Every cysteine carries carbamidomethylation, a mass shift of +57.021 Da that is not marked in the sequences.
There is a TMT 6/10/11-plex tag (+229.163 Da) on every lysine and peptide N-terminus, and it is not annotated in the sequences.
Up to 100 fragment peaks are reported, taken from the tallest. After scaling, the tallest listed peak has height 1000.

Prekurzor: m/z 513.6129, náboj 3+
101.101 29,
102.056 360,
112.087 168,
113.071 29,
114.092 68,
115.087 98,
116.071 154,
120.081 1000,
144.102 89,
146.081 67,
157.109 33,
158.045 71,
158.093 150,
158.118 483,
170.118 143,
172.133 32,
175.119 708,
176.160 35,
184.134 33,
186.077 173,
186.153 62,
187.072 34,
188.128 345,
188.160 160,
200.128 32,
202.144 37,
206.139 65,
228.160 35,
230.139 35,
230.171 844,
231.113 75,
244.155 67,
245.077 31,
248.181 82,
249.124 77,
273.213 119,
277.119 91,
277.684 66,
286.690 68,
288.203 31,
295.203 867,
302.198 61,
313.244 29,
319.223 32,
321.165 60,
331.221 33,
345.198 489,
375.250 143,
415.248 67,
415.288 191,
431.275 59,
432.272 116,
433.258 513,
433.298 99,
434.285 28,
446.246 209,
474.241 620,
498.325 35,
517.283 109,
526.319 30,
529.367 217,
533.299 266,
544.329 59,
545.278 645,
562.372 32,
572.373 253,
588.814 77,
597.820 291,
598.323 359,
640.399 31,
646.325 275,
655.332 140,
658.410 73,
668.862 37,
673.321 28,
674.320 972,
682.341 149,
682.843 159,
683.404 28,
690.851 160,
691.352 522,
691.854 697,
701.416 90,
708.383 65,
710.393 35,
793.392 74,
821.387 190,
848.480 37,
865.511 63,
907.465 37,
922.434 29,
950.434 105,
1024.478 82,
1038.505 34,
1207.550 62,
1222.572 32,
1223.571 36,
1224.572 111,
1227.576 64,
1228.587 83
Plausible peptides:
- DEAEFEGKR - 99%
Modifications: only the fixed ones; Monoisotopic mass: 1537.8142 Da; Precursor mass error: +1.7 ppm; Intensity explained: 62%; Bonds covered: 7 of 8; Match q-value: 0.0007; Protein match: Queuosine 5'-phosphate N-glycosylase/hydrolase (QNG1, G3X8U3); Protein positions: 192-200; Protein's organism: Mus musculus
Interpreted peaks:
ion	m/z
imm(E)	102.056
imm(R-NH3)	112.087
imm(F)	120.081
y1-H2O	157.109
y1-NH3	158.093
y1	175.119
int EG	187.072
tag ion	230.171
int EF-CO	249.124
int EF	277.119
y3-NH3^2	286.690
y3^2	295.203
b1	345.198
int GK	415.288
y5^2	433.258
a2	446.246
b2	474.241
a3	517.283
int EGK-H2O	526.319
y7^2	533.299
int EGK	544.329
b3	545.278
y3-NH3	572.373
y8-H2O^2	588.814
y8^2	597.820
y8^2+i	598.323
a4	646.325
b4	674.320
y4-NH3	701.416
a5	793.392
b5	821.387
y5-NH3	848.480
y5	865.511
a6	922.434
b6	950.434

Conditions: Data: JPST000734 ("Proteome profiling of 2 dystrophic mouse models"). Material from Mus musculus was analysed. Peptides were generated by digestion with trypsin. Spectra were acquired by HCD fragmentation; the instrument was Q Exactive.